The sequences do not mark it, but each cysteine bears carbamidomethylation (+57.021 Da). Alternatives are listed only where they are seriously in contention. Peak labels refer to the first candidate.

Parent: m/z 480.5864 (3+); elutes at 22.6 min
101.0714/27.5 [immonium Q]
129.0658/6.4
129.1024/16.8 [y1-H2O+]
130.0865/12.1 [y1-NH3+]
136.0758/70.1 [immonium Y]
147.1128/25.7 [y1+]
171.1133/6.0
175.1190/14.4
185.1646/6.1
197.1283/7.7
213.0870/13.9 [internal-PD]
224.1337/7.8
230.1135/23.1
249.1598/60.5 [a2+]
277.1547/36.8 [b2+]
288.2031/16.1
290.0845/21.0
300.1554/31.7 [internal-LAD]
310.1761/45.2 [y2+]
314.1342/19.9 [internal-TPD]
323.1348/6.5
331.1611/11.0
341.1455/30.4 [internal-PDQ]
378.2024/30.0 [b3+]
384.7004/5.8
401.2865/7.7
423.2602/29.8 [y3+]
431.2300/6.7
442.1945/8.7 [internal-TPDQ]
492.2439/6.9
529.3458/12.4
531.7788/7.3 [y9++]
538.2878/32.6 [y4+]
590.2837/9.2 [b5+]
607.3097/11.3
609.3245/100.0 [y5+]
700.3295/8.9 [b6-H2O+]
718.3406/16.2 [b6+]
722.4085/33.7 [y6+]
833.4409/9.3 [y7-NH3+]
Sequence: YITPDQLADLYK (prob. 0.99)
Modified residues: none | Formula: C67H102N14O21 | Monoisotopic mass: 1438.7344 Da | Error: +2.1 ppm | Share of listed intensity explained: 79% | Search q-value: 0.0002

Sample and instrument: The sample was obtained from Mus musculus. Sample conditions: strain: immortalized brown preadipocytes; material: conditioned medium of differentiated brown adipocytes; medium: serum-free medium, 24 h; extract: 3-kDa concentrated secreted proteins, in-gel tryptic digest. Proteins were cut into peptides with trypsin. Data were collected on Q Exactive.